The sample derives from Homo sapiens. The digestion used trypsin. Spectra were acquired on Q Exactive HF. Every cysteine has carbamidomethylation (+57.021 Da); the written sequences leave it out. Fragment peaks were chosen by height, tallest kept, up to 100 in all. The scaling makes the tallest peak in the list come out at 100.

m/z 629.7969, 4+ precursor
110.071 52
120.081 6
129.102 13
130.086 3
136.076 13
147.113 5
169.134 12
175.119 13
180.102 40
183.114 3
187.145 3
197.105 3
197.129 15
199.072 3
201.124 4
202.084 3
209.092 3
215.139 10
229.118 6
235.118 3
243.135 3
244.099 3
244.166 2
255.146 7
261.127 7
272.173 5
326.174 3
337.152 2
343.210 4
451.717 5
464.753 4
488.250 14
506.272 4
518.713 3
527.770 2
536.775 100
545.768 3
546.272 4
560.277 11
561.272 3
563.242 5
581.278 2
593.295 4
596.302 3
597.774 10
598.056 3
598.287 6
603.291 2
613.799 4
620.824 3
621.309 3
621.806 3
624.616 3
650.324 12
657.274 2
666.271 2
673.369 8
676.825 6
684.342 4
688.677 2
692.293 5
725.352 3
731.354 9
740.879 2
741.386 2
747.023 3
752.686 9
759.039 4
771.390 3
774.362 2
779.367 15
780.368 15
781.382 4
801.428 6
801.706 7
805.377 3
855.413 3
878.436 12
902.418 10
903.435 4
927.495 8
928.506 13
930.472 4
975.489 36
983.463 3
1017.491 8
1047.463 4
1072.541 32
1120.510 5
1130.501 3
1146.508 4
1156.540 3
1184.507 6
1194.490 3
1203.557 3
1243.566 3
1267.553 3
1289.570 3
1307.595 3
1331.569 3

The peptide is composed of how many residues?
A total of 22 residues.

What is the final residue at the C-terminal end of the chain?
Arginine, symbol R.

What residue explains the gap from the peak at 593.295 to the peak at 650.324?
With a residue mass of 57.021, glycine (G) matches the gap of 57.029.

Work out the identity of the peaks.
175.12  y1
272.17  y2
343.21  y3
506.27  y4
593.30  y5
650.32  y6
779.37  y7
878.44  y8
975.49  y9
488.25  y9^2+
1072.54  y10
536.78  y10^2+
684.34  y13^2+
740.88  y14^2+
855.41  y16^2+
752.69  y20^3+
801.71  y21^3+
261.13  b2
518.71  b8^2+
255.15  y2-NH3
527.77  y10-H2O^2+
596.30  y11-H2O^2+
197.13  b2-CH4SO
1156.54  b10-CH4SO
1243.57  b11-CH4SO
1289.57  b11-H2O
613.80  precursor-CH4SO^4+
201.12  int DI-CO
229.12  int DI
235.12  int HP
110.07  Imm-H
136.08  Imm-Y
741.39  y14^2+ iso1
780.37  y7 iso1

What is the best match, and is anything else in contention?
LM(+15.99)ENM(+15.99)RNDIASHPPVEGSYAPR 99%

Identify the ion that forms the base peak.
You are looking at y10^2+ at m/z 536.775, which corresponds to the last 10 residues (PPVEGSYAPR), charge 2+.